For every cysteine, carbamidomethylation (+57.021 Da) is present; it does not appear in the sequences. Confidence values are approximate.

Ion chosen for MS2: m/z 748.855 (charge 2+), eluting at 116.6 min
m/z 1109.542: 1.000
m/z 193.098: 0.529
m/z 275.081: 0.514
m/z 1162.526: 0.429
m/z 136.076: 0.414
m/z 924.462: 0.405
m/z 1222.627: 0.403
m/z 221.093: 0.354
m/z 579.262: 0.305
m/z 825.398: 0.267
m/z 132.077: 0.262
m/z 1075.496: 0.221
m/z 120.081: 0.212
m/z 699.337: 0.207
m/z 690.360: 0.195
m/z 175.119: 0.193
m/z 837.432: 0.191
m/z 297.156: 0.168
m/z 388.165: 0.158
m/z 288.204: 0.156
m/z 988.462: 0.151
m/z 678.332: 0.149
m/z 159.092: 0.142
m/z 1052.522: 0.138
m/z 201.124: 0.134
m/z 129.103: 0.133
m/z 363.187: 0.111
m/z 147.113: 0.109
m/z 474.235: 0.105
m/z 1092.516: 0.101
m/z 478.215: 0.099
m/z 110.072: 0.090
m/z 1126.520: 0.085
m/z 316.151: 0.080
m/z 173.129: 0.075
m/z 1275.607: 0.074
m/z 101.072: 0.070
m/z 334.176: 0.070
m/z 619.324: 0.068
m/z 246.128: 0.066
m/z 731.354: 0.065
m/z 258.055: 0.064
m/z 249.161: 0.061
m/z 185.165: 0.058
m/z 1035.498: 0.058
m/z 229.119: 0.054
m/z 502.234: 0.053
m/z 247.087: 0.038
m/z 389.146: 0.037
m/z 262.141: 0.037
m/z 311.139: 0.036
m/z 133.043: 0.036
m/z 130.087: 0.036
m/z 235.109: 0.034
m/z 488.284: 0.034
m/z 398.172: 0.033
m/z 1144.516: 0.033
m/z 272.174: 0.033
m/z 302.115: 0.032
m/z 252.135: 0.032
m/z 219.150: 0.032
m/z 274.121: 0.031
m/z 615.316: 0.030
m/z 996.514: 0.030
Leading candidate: NCIGQSFAMAELR
Confidence: secure, 99%
Chemical formula: C62H101N19O20S2
Calculated mass: 1495.6912 Da
Cleavages seen: 10 of 12
Source protein: Ultra-long-chain fatty acid omega-hydroxylase (CYP4F22, Q6NT55)
Location: 474-486
Residues whose order the peaks leave open: N1-C2, A10-E11
Annotated peaks: 1109.542 (y(10)+); 275.081 (b(2)+); 924.462 (y(8)+); 1222.627 (y(11)+); 120.081 (Imm-F); 690.360 (y(6)+); 175.119 (y(1)+); 837.432 (y(7)+); 388.165 (b(3)+); 288.204 (y(2)+); 1052.522 (y(9)+); 1092.516 (y(10)-NH3+); 101.072 (Imm-Q); 619.324 (y(5)+); 246.128 (internal CI-CO); 258.055 (b(2)-NH3+); 1035.498 (y(9)-NH3+); 247.087 (a(2)+); 133.043 (Imm-C(cam)); 235.109 (internal SF); 488.284 (y(4)+); 274.121 (internal CI)

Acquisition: This sample is of Homo sapiens origin. The sample: material: stimulated saliva; extract: LysC and trypsin digest; method: nano-LC C18 reversed phase, Q Exactive HF, top12 DDA HCD. Protease: trypsin. Fragmented by HCD.